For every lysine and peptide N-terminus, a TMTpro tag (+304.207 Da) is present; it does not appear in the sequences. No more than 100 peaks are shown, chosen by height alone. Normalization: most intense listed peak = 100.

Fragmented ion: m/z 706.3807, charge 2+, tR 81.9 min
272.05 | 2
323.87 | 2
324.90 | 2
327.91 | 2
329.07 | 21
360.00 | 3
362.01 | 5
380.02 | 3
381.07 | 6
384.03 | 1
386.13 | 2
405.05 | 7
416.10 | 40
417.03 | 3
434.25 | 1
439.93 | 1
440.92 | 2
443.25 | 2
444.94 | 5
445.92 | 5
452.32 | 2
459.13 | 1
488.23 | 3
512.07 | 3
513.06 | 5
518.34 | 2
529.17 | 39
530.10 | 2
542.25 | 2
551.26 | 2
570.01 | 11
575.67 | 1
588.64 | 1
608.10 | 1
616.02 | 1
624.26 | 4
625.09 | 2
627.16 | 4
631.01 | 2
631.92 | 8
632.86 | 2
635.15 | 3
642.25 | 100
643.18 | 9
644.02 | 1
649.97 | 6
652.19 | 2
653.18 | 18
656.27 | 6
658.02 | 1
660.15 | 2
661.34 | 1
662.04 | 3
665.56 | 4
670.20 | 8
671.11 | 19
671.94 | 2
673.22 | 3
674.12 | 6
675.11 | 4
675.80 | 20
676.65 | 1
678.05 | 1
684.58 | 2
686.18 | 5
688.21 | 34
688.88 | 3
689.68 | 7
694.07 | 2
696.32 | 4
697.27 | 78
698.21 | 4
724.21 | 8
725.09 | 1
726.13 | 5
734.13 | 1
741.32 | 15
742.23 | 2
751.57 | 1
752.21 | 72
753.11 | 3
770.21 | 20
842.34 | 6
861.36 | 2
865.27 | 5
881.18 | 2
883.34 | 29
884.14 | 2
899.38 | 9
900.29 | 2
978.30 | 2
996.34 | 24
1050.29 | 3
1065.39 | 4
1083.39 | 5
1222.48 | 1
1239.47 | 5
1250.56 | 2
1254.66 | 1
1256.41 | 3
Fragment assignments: y3 at 329.07; b1 at 362.01; y4 at 416.10; y4 isotope at 417.03; y5-17 at 512.07; b2 at 513.06; y5 at 529.17; y5 isotope at 530.10; b3 at 570.01; y6-18 at 624.26; y6-18 isotope at 625.09; y6 at 642.25; b4-18 at 653.18; b4 at 671.11; b4 isotope at 671.94; precursor-18^2+ at 697.27; y7-17 at 724.21; y7-17 isotope at 725.09; y7 at 741.32; y7 isotope at 742.23; b5-18 at 752.21; b5-18 isotope at 753.11; b5 at 770.21; y8 at 842.34; b6-18 at 865.27; b6 at 883.34; b6 isotope at 884.14; y9 at 899.38; y9 isotope at 900.29; b7 at 996.34; b8-18 at 1065.39; b8 at 1083.39
Shortlist:
* GC[+47.9847]GTVLLSGPR (prob. 90%)
Modifications: trioxidation on C2; Calculated mass: 1410.7462 Da; Matched intensity: 69%; Cleavages seen: 8 of 10; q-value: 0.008; Taxon: Homo sapiens; Precursor neutral mass: 1410.747 Da; Stretches of unproven order: G9-R11

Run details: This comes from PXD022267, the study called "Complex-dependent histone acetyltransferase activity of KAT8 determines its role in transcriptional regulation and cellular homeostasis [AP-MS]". The sample originates from Homo sapiens. Conditions of this sample: strain: THP-1; material: cells, anti-FLAG immunoprecipitate; treatment: anti-FLAG pull-down; mixed bait: parental, FLAG-KANSL2, FLAG-KANSL3, FLAG-KAT8. The sample was digested using trypsin. Fragmentation by CID; spectra measured on Orbitrap Fusion Lumos. MS2 resolution: low (0.5 m/z tolerance).